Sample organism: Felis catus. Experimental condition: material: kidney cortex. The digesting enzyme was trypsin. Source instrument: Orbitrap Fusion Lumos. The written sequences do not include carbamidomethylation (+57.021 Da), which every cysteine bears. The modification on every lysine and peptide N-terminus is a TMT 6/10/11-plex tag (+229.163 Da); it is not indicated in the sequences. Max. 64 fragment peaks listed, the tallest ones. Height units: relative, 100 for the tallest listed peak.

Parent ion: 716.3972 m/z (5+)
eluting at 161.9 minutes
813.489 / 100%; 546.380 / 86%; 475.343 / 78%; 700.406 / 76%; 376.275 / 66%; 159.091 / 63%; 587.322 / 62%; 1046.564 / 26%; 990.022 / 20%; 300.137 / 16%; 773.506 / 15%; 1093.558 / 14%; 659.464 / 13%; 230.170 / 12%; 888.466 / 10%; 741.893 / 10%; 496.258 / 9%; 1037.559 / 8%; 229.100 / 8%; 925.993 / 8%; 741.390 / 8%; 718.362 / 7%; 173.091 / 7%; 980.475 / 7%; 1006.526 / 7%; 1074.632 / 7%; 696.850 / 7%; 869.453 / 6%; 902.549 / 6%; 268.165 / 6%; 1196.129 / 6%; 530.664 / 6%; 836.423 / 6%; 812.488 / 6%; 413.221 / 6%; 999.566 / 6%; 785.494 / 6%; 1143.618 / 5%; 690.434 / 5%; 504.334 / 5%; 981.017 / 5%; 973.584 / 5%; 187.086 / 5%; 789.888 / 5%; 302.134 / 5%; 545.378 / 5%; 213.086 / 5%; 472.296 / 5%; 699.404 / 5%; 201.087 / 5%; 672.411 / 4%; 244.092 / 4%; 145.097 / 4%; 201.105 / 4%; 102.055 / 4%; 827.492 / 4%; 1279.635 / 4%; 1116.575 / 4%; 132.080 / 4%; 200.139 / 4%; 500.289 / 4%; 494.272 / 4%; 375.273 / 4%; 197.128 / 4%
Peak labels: {"376.28": "y1 +K", "475.34": "y2 +V", "546.38": "y3 +A", "659.46": "y4 +L", "773.51": "y5 +N", "902.55": "y6 +E", "973.58": "y7 +A", "1074.63": "y8 +T", "472.30": "b2 +LE", "587.32": "b3 +D", "700.41": "b4 +I", "813.49": "b5 +L", "999.57": "b6 +W", "1143.62": "b8 +SG", "869.45": "b13 2+", "925.99": "b14 2+ +I", "990.02": "b15 2+ +Q", "1046.56": "b16 2+ +L", "1196.13": "b19 2+ +PMA", "981.02": "b15-H2O 2+", "1037.56": "b16-H2O 2+", "672.41": "a4", "785.49": "a5", "145.10": "internal TA-CO", "173.09": "internal TA", "201.09": "internal AE", "201.11": "internal PM-CO", "229.10": "internal PM", "244.09": "internal DQ", "300.14": "internal PMA", "302.13": "internal TAE", "413.22": "internal LPMA", "500.29": "internal ILWS", "102.06": "imm E", "159.09": "imm W", "230.17": "tag ion"}
Plausible peptides: {"LEDILWSGLTDQHIQLPMAITAENLAVK": "99%"}
Modified residues: only the fixed ones
Theoretical neutral mass: 3576.9631 Da
Precursor error: -3.8 ppm
Share of listed intensity explained: 82%
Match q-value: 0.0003
Source protein: Acetyl-CoA acyltransferase 2 (ACAA2, A0ABI7Y556)
Protein positions: 144-171
Organism: Felis catus